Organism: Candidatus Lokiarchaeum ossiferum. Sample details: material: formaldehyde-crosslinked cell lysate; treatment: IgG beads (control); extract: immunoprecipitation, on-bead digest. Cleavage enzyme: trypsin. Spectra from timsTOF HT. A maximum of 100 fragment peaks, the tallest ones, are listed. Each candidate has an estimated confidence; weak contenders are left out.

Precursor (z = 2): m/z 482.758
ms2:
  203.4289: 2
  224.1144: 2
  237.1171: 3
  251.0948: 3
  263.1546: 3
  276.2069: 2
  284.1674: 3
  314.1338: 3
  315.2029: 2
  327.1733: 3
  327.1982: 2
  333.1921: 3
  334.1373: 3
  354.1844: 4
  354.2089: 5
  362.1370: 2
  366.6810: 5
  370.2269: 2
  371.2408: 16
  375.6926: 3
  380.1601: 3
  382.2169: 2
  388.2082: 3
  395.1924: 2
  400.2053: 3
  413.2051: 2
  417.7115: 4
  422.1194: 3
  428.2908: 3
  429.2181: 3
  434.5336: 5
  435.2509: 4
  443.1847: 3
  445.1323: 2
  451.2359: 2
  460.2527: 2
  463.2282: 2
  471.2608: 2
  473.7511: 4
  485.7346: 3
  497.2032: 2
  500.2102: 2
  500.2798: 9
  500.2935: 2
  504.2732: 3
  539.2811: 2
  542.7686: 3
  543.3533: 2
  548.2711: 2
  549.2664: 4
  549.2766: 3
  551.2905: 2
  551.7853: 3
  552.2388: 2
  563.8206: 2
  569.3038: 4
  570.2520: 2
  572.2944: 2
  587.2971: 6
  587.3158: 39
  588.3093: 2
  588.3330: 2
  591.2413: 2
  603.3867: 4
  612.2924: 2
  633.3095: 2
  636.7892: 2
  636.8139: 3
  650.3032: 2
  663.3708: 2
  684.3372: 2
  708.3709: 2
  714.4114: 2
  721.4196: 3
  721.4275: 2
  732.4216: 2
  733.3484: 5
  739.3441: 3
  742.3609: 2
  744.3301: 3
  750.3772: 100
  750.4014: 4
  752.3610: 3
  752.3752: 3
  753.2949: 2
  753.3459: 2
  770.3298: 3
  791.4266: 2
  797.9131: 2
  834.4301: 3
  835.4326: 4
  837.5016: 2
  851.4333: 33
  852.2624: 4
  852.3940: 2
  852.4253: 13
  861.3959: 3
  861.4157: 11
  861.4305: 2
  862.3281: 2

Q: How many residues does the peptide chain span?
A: 8 residues long.

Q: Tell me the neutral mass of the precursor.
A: Computed: 963.501 Da. Method: (m/z − 1.00728) × 2.

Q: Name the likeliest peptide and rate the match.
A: LTYSEPVR (prob. 98%)

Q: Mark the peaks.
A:
314.13	internal-SEP
371.24	y3
375.69	y6^2
413.21	internal-SEPV
473.75	precursor-18^2
500.28	y4
569.30	y5-18
587.32	y5
733.35	y6-17
750.38	y6
851.43	y7

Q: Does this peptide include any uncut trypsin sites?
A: Count: 0.

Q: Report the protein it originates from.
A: Proteasome subunit alpha (NEF87_003031, A0ABY6HTK3), residues 102 to 109.

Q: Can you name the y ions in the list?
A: y3, y4, y5, y6 and y7.